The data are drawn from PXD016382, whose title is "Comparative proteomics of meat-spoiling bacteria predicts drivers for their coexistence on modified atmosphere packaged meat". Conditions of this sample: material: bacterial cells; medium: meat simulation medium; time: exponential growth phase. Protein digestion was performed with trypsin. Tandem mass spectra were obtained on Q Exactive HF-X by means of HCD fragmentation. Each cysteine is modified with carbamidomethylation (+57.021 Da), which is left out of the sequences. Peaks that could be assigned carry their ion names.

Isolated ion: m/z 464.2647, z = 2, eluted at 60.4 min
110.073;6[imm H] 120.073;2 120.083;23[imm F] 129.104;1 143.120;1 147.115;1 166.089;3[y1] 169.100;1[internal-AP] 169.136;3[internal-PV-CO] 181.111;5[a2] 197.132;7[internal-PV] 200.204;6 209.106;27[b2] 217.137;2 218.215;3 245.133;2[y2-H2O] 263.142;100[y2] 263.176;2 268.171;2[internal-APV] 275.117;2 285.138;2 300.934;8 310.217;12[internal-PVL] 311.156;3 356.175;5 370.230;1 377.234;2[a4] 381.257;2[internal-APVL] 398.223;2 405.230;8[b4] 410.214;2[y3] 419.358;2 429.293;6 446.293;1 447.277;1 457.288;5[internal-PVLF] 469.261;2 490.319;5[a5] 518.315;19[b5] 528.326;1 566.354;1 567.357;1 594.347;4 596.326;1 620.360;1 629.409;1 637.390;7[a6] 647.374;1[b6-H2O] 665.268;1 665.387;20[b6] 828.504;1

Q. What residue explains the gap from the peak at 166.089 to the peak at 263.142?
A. Subtraction gives 97.053, which matches the residue mass of proline (P) (97.053).

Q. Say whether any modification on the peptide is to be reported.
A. Nope.

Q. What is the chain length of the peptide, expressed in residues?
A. It contains 8 residues.

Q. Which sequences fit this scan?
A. HAPVLFPF, probability 0.98

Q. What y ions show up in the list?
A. y1, y2 and y3.

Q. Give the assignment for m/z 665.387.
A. The identity of the m/z 665.387 peak is b6: the first 6 residues (HAPVLF), charge 1+.

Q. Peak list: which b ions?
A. b2, b4, b5 and b6.

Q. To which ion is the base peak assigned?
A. For m/z 263.142, the assignment is y2: the last 2 residues (PF), charge 1+.